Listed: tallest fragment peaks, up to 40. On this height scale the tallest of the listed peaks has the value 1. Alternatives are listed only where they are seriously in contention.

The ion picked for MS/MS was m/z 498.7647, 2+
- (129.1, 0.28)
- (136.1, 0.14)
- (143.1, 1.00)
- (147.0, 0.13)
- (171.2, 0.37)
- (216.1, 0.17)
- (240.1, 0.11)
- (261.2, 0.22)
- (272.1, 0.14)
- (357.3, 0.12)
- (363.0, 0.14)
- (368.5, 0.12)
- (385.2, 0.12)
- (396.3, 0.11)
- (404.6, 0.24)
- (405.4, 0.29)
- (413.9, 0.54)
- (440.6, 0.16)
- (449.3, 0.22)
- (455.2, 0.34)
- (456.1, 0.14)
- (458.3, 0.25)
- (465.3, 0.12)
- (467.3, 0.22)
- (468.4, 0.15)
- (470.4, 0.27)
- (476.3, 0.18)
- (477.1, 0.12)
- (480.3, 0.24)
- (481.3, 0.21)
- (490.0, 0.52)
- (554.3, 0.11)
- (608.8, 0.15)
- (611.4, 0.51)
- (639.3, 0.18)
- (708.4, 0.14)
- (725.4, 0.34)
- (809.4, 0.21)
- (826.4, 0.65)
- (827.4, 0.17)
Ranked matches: {"GITNGVGHNK": "high, 99%"}
Explained intensity: 62%
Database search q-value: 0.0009
Source protein: cellulase (Ccel_0428, B8I5Z4)
Organism: Ruminiclostridium cellulolyticum
What each peak is:
129.1,y1-H2O
143.1,a2
147.0,y1
171.2,b2
261.2,y2
272.1,b3
413.9,y8^2+
455.2,y4
456.1,y4 M+1
470.4,y9^2+
490.0,p-H2O^2+
554.3,y5
611.4,y6
708.4,y7-NH3 or a8
725.4,y7
809.4,y8-NH3
826.4,y8
827.4,y8 M+1

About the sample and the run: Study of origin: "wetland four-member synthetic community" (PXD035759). Recorded for this sample: organism: Ruminiclostridium cellulolyticum + Desulfovibrio vulgaris + Methanospirillum hungatei + Methanosaeta concilii; strain: H10 + Hildenborough + JF-1 + GP6; material: cells (quad-culture cell pellet); medium: modified VM medium with 10 g/L cellulose. Cleavage enzyme: trypsin. Fragmentation was carried out by HCD, with LTQ Orbitrap Elite as the instrument. Fragment tolerance: 0.5 m/z.